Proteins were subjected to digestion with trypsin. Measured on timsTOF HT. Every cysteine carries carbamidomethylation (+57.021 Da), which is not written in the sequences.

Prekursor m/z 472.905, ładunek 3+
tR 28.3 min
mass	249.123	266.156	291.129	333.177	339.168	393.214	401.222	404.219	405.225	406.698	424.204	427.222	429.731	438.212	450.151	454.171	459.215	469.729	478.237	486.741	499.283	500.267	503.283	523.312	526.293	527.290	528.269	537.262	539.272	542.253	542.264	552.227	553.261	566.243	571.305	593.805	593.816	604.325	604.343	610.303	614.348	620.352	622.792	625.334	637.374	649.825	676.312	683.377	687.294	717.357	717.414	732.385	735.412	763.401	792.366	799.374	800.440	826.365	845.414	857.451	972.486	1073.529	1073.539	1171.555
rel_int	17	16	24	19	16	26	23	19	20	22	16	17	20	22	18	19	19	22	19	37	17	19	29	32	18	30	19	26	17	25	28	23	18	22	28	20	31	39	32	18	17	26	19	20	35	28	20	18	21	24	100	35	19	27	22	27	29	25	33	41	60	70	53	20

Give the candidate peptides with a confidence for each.
TELTDGYNKFTK (0.99)

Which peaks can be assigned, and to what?
b4-18 (427.222), y8-17^2 (478.237), y8^2 (486.741), y9-18^2 (528.269), y9^2 (537.262), b5-18 (542.253), y10^2 (593.805), y5-17 (620.352), y5 (637.374), y11-17^2 (649.825), y6 (800.440), y7 (857.451), y8 (972.486), y9 (1073.529)

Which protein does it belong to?
Porin family protein (D1631_11700, A0A3M7TJU4), residues 77 to 88 (shared; other genes: 1).

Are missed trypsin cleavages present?
After K9; 1 in total.

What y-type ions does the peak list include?
y5, y6, y7, y8, y9 and y10.